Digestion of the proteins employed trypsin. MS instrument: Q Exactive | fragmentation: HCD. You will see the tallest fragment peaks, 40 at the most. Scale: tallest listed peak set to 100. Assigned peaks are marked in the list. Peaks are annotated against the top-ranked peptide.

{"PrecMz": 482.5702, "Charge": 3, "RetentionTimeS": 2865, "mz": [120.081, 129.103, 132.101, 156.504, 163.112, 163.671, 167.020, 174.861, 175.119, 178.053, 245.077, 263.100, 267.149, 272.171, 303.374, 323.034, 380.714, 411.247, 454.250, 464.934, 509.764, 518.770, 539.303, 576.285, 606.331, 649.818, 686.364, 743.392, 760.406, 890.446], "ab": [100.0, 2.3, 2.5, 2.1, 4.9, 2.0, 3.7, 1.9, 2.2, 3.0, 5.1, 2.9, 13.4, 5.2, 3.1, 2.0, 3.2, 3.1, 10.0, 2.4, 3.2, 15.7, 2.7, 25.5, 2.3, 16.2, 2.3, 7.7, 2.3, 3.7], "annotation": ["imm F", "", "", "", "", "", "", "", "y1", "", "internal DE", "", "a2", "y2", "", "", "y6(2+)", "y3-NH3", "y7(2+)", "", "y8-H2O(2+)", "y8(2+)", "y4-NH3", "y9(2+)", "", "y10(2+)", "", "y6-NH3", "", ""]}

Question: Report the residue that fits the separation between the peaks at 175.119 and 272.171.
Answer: The separation is 97.052, consistent with proline (P) at residue mass 97.053.

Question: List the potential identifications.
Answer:
1. FFDEFGFQRPR (secure)

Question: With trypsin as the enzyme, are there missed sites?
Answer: No site was missed.

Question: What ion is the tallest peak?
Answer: m/z 120.081 = imm F; the immonium ion of phenylalanine.

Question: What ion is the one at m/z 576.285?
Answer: It is y9(2+) at m/z 576.285: the last 9 residues (DEFGFQRPR), charge 2+.